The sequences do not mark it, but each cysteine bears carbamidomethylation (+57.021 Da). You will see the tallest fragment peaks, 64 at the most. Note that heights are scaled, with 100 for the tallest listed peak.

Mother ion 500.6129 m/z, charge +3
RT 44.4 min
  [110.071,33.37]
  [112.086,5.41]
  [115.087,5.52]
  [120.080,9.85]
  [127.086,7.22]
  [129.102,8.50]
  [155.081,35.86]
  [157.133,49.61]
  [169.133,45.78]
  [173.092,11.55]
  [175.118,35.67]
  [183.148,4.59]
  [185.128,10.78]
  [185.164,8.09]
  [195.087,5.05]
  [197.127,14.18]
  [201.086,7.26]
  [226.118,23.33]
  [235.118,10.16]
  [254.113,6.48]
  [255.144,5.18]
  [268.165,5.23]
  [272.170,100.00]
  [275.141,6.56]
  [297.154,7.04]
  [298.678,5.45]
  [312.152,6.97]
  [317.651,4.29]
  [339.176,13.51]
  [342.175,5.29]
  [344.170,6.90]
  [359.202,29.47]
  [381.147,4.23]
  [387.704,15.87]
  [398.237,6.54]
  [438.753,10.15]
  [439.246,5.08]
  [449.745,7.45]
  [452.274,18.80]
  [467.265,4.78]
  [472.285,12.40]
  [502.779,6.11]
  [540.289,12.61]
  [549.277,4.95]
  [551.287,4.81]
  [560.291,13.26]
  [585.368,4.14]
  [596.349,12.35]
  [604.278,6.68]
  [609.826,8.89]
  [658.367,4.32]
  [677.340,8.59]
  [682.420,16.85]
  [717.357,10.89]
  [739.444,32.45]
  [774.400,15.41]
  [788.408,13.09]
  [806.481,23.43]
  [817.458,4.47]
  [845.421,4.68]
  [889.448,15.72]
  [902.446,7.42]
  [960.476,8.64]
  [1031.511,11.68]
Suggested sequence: AIPVDAGHGPILPSR
Match probability: 98%
Mods: none
Elemental formula: C67H110N20O19
Theoretical neutral mass: 1498.8256 Da
Explained intensity: 34%
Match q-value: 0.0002
From protein: Phosphate-binding protein (sphX, A0A0K2GJR8)
Protein positions: 231-245
Fragment annotation: 175.118 y1 | 359.202 y3 | 472.285 y4 | 585.368 y5 | 682.420 y6 | 739.444 y7 | 438.753 y8^2 | 467.265 y9^2 | 502.779 y10^2 | 560.291 y11^2 | 609.826 y12^2 | 185.128 b2 | 342.175 y3-NH3 | 551.287 y11-H2O^2 | 157.133 a2 | 268.165 int GPI | 312.152 int PVD | 381.147 int DAGH | 110.071 immonium H | 112.086 immonium R-NH3

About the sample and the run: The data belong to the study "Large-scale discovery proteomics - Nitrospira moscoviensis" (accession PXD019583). Derived from Nitrospira moscoviensis. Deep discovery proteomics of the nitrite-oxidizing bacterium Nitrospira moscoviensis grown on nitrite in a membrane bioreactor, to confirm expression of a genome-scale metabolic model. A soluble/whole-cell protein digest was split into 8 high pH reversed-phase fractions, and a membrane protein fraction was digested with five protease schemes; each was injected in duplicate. Sample details: run type: fraction series; strain: M-1; genome: NZ_CP011801.1; material: cells; medium: NOB mineral salts medium with nitrite; setting: membrane bioreactor, steady state; extract: soluble protein fraction, high pH reversed-phase fractionated; fraction: high pH fraction 5. The digest was prepared with trypsin. For these measurements the instrument was Q Exactive.